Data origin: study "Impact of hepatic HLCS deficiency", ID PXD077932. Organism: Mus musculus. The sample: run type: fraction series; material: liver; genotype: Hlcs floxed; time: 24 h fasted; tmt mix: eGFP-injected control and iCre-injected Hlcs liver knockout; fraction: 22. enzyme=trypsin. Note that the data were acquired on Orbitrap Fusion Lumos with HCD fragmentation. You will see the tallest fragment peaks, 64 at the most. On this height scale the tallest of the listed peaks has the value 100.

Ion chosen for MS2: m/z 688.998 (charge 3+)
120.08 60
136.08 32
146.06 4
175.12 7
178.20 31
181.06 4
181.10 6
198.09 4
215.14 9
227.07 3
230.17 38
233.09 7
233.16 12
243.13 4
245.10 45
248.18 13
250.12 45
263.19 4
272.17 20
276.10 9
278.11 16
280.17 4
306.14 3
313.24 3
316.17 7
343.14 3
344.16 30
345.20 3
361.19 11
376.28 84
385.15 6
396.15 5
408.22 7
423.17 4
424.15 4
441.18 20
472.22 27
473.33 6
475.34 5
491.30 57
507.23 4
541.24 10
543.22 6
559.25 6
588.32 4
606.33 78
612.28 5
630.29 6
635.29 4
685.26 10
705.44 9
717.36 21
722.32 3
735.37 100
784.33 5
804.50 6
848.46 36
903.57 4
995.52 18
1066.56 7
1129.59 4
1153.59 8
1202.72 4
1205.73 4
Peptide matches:
1. NYYPM[Oxidation]VQSAFIEDDK[TMT6plex] [fairly confident]
Formula: C90[13C]4H138N19[15N]O30S | Calculated mass: 2063.9713 Da | Intensity explained: 76% | Backbone bonds with an ion: 12 of 14 | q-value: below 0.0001 | Species: Mus musculus | Stretches of unproven order: N1-Y2, P4-M5
Peak identities: 120.08 is Imm-F, 136.08 is Imm-Y, 215.14 is internal IE-CO, 230.17 is whole tag, 243.13 is internal IE, 245.10 is internal PM[Oxidation], 250.12 is a2, 278.11 is b2, 306.14 is internal SAF, 344.16 is internal PM[Oxidation]V, 376.28 is y1, 423.17 is b3-H2O, 424.15 is b3-NH3, 441.18 is b3, 472.22 is internal PM[Oxidation]VQ, 491.30 is y2, 507.23 is internal YPM[Oxidation]V, 559.25 is internal PM[Oxidation]VQS, 588.32 is y3-H2O, 606.33 is y3, 630.29 is internal PM[Oxidation]VQSA, 685.26 is b5, 717.36 is y4-H2O, 735.37 is y4, 784.33 is b6, 848.46 is y5, 995.52 is y6, 1066.56 is y7, 1153.59 is y8